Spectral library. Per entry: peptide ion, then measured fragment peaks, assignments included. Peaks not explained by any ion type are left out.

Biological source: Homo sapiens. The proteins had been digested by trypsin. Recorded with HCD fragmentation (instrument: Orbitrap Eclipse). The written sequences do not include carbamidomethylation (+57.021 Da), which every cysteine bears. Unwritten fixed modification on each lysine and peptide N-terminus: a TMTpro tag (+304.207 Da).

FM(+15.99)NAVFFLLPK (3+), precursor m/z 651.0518
120.080[62] imm. F
233.164[4] internal-FL-CO
247.144[2] internal-VF
261.159[3] internal-FL
267.149[12] internal-FF-CO
274.690[11] y(2)^2+
295.144[9] internal-FF
305.214[8] whole tag
424.288[3] a(1)
451.320[31] y(1)
452.283[14] b(1)
535.320[2] b(2)-CH4SO
548.373[100] y(2)
599.318[21] b(2)
649.363[7] b(3)-CH4SO
661.457[10] y(3)
713.361[31] b(3)
720.400[11] b(4)-CH4SO
756.404[5] a(4)
774.540[2] y(4)
784.398[61] b(4)
819.468[12] b(5)-CH4SO
855.472[5] a(5)
883.467[59] b(5)
966.536[5] b(6)-CH4SO
1030.535[24] b(6)
1113.603[4] b(7)-CH4SO
1177.602[5] b(7)
How sure: high